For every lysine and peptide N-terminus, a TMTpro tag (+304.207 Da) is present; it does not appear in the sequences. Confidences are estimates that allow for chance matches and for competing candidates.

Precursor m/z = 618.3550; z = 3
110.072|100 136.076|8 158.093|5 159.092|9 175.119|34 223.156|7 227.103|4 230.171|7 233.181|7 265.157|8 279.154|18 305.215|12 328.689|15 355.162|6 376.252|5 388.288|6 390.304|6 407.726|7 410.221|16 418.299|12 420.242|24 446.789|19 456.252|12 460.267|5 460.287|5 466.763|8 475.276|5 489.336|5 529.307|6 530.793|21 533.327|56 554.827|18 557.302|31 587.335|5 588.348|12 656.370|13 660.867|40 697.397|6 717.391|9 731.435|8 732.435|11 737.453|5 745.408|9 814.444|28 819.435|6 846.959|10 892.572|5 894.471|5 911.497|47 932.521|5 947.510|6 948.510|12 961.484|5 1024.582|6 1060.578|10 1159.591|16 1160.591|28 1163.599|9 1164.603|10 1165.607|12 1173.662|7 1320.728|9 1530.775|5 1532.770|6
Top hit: LDPDTDKWVR, 99%
Modifications: only the fixed ones
Formula: C71[13C]14H135N17[15N]4O24
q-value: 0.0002
Protein: Titin (Ttn, A2ASS6)
Residues: 15711-15720
Organism: Mus musculus
Measured neutral mass: 1852.043 Da
Annotated peaks:
* 158.093 = y1-NH3
* 159.092 = Imm-W
* 175.119 = y1
* 305.215 = intact tag
* 390.304 = a1
* 418.299 = b1
* 446.789 = y4²⁺
* 460.267 = y3
* 533.327 = b2
* 554.827 = y6²⁺
* 660.867 = y8²⁺
* 697.397 = b7²⁺
* 745.408 = b4
* 892.572 = y4
* 961.484 = b6
* 1320.728 = y8

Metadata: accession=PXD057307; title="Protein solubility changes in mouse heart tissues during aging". The specimen is from Mus musculus. The proteins were cleaved with trypsin. Acquisition: HCD on Q Exactive HF.